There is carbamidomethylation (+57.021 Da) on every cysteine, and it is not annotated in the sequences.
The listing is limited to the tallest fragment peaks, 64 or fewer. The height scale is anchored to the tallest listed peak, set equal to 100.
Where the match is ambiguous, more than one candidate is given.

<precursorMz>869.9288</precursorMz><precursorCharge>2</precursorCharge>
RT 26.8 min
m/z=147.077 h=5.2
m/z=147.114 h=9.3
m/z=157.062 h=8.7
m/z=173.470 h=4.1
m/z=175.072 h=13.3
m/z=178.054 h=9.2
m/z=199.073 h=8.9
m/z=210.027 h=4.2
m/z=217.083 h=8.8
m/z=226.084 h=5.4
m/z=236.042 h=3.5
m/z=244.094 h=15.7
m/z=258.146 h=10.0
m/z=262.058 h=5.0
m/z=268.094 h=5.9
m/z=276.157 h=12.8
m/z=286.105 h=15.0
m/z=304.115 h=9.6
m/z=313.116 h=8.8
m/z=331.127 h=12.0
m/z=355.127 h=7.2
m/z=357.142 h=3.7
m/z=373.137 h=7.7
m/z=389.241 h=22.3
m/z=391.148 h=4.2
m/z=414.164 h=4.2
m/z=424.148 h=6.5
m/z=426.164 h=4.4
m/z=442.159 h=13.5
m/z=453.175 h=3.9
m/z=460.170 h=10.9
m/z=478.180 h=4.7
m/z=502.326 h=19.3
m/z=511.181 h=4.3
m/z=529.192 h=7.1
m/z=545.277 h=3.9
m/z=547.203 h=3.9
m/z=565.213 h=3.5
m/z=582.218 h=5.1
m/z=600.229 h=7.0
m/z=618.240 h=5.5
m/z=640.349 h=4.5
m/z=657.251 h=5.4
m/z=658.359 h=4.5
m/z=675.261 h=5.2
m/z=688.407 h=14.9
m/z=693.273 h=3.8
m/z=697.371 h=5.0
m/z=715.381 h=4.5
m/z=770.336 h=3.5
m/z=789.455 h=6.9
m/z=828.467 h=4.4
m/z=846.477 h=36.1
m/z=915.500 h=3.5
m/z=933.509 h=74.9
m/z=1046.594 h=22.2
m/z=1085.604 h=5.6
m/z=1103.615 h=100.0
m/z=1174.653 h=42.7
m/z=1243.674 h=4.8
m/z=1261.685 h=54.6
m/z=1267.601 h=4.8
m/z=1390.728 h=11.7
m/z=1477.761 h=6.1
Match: SSSSESAGLSGTWLLEK
How sure: 99%
Mods: none
Formula: C74H119N19O29
Monoisotopic mass: 1737.8421 Da
Backbone bonds with an ion: 15 of 16
Assigned peaks:
m/z 147.08: a2
m/z 147.11: y1
m/z 157.06: b2-H2O
m/z 175.07: b2
m/z 199.07: int. SE-H2O
m/z 217.08: int. SE
m/z 244.09: b3-H2O
m/z 258.15: y2-H2O
m/z 276.16: y2
m/z 286.11: int. SSE-H2O
m/z 304.12: int. SSE
m/z 331.13: b4-H2O
m/z 389.24: y3
m/z 391.15: int. SSSE
m/z 460.17: b5-H2O
m/z 478.18: b5
m/z 502.33: y4
m/z 547.20: b6-H2O
m/z 565.21: b6
m/z 618.24: b7-H2O
m/z 675.26: b8-H2O
m/z 688.41: y5
m/z 693.27: b8
m/z 789.46: y6
m/z 828.47: y7-H2O
m/z 846.48: y7
m/z 915.50: y8-H2O
m/z 933.51: y8
m/z 1046.59: y9
m/z 1085.60: y10-H2O
m/z 1103.62: y10
m/z 1174.65: y11
m/z 1243.67: y12-H2O
m/z 1261.69: y12
m/z 1390.73: y13
m/z 1477.76: y14

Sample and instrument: Sampled organism(s): Candidatus Kuenenia stuttgartensis. Sample conditions: run type: fraction series; strain: CSTR1; material: cell extract; extract: size exclusion fraction F3 (0.5 mL); fraction: F3. The digest was prepared with trypsin. These are HCD spectra acquired on Orbitrap Fusion.